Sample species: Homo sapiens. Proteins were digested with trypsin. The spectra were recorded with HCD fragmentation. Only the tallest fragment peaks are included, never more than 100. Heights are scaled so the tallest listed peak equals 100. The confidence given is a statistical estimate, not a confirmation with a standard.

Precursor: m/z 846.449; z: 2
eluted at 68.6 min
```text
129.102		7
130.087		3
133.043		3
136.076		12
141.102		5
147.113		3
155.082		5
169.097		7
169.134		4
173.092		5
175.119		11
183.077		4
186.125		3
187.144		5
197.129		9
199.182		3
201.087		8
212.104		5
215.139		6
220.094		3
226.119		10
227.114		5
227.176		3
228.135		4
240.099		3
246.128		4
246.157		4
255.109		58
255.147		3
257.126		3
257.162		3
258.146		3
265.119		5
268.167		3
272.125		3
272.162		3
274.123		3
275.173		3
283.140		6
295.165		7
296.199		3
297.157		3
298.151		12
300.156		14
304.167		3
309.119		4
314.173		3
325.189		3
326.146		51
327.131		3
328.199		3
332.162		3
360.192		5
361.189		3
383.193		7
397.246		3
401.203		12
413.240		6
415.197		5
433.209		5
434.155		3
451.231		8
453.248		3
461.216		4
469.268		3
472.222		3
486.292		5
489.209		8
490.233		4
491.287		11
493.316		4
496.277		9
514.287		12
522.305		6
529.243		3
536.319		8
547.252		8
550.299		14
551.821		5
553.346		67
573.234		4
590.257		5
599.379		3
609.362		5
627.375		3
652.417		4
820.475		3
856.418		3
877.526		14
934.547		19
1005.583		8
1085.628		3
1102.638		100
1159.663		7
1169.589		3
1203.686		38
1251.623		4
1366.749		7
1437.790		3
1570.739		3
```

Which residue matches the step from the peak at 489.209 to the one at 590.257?
The distance between the peaks is 101.048, which fits the residue mass of threonine (T), 101.048.

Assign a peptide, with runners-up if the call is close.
{"(+43.01)-GGPAYTPAGPQVPPLAR": "99%"}

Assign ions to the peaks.
136.076 Imm-Y | 141.102 internal-PA-CO | 155.082 internal-GP | 169.097 internal-PA | 169.134 internal-VP-CO | 175.119 y1 | 197.129 internal-VP | 226.119 internal-PQ | 227.114 a3 | 228.135 internal-QV | 246.157 y2 | 255.109 b3 | 265.119 internal-YT | 283.140 internal-GPQ | 298.151 a4 | 325.189 internal-PQV | 326.146 b4 | 332.162 internal-PAY | 433.209 internal-PAYT | 451.231 internal-PAGPQ | 461.216 a5 | 489.209 b5 | 536.319 y5-NH3 | 550.299 internal-PAGPQV | 551.821 y11(2+) | 553.346 y5 | 590.257 b6 | 652.417 y6 | 877.526 y8 | 934.547 y9 | 1005.583 y10 | 1102.638 y11 | 1203.686 y12 | 1366.749 y13 | 1437.790 y14

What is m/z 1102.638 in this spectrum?
The ion at m/z 1102.638 is y11, corresponding to the last 11 residues (PAGPQVPPLAR), charge 1+.

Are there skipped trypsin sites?
None were missed.

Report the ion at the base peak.
mz=1102.638; ion=y11; description=the last 11 residues (PAGPQVPPLAR), charge 1+

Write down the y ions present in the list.
y1, y2, y5, y6, y8, y9, y10, y11, y12, y13 and y14.